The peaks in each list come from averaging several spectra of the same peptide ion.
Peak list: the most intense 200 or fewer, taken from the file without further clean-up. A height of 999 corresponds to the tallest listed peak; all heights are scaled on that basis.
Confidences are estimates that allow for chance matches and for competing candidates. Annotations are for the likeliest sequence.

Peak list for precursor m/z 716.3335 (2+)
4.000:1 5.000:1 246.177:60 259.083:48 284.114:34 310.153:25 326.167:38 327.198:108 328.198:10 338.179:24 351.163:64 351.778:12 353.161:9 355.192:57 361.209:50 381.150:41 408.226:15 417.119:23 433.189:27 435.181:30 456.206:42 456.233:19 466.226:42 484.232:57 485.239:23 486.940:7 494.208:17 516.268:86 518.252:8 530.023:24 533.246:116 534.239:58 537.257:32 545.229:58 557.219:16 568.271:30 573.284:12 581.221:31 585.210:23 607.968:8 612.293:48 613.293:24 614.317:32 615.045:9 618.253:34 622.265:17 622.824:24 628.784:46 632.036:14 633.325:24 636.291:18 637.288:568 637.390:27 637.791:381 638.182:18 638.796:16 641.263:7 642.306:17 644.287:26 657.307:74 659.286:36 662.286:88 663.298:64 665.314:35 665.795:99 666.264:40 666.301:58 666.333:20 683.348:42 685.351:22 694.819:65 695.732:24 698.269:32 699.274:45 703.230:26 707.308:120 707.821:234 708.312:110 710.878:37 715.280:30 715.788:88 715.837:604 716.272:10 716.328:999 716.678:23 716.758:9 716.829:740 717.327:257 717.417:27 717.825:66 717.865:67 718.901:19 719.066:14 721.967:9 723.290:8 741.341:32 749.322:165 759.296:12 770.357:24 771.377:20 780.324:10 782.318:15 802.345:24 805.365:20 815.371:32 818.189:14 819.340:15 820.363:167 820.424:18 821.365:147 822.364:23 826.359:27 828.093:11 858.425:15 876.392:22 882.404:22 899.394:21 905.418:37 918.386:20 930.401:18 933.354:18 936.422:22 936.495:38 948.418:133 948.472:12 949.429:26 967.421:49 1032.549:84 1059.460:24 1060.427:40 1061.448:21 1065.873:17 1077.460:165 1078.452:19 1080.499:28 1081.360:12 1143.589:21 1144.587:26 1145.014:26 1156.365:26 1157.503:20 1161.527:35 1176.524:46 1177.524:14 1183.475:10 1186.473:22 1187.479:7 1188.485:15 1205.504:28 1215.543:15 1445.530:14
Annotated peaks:
m/z 246.177: y2
m/z 361.209: y3
m/z 533.246: y5
m/z 662.286: y6
m/z 749.322: y7
m/z 820.363: y8
m/z 948.418: y9
m/z 1077.460: y10
m/z 1176.524: y11
m/z 637.288: y12 2+
m/z 665.795: y13 2+
m/z 355.192: b4
m/z 484.232: b5
m/z 612.293: b6
m/z 770.357: b8
m/z 899.394: b9
m/z 1186.473: b12
m/z 644.287: y6-H2O
m/z 802.345: y8-H2O
m/z 930.401: y9-H2O
m/z 1059.460: y10-H2O
m/z 1060.427: y10-NH3
m/z 628.784: y12-NH3 2+
m/z 466.226: b5-H2O
m/z 665.314: b7-H2O
m/z 327.198: a4
m/z 456.233: a5
m/z 707.308: precursor-H2O 2+
m/z 707.821: precursor-NH3 2+
m/z 716.328: precursor 2+
m/z 326.167: int. PVE
m/z 417.119: int. EGDD
m/z 328.198: a4 13C
m/z 485.239: b5 13C
m/z 613.293: b6 13C
m/z 637.791: y12 2+ 13C
m/z 663.298: y6 13C
m/z 666.301: y13 2+ 13C
m/z 708.312: precursor-NH3 2+ 13C
m/z 716.829: precursor 2+ 13C
m/z 717.327: precursor 2+ 13C2
m/z 717.825: precursor 2+ 13C3
m/z 821.365: y8 13C
m/z 822.364: y8 13C2
m/z 949.429: y9 13C
m/z 1061.448: y10-NH3 13C
m/z 1078.452: y10 13C
m/z 1177.524: y11 13C
m/z 1187.479: b12 13C
Interpretation: TGPVEQASEGDDVK - confident, 99%
Molecular formula: C58H94N16O26; Share of listed intensity explained: 63%; Order taken from the database: G10-D11, V13-K14

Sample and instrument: The sample under study is from Zea mays. Spectra were acquired by CID fragmentation.